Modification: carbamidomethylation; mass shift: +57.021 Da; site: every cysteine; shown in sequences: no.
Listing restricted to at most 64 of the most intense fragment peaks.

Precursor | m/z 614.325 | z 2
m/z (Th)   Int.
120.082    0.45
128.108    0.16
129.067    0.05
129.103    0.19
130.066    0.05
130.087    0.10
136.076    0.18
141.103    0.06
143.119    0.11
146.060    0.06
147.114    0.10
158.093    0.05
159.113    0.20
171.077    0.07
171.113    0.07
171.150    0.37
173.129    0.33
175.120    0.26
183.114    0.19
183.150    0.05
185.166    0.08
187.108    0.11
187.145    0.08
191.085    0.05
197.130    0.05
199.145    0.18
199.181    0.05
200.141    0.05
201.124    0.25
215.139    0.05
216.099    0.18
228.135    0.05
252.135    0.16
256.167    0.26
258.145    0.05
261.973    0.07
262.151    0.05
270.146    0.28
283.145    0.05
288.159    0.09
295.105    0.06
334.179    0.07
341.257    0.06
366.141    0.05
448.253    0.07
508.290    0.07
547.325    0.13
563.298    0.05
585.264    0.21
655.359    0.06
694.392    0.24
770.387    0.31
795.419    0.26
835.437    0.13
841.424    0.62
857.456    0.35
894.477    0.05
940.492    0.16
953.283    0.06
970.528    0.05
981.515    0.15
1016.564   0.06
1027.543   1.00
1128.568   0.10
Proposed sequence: VTSVAS[Formyl]FFVSR
Probability correct: 90%
Modifications: formylation on S6 | Molecular formula: C56H86N14O17 | Monoisotopic mass: 1226.6295 Da | Matched intensity: 35% | Bonds covered: 9 of 10 | Order taken from the database: F8-V9
Fragment ions:
- y1+, 175.120
- y2+, 262.151
- y4+, 508.290
- y5+, 655.359
- y6+, 770.387
- y7+, 841.424
- y8+, 940.492
- y10+, 1128.568
- b2+, 201.124
- b3+, 288.159
- y1-NH3+, 158.093
- b2-H2O+, 183.114
- b3-H2O+, 270.146
- a2+, 173.129
- int(SVA), 258.145
- int(FVS), 334.179
- Imm-F, 120.082

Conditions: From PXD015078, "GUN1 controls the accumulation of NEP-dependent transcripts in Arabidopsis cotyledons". Sample organism: Arabidopsis thaliana. The sample: strain: Col-0; genotype: wild type; material: seedlings (cotyledons); treatment: lincomycin; time: 6 days after sowing; extract: soluble protein fraction. The digest was prepared with trypsin. Instrument used: Q Exactive.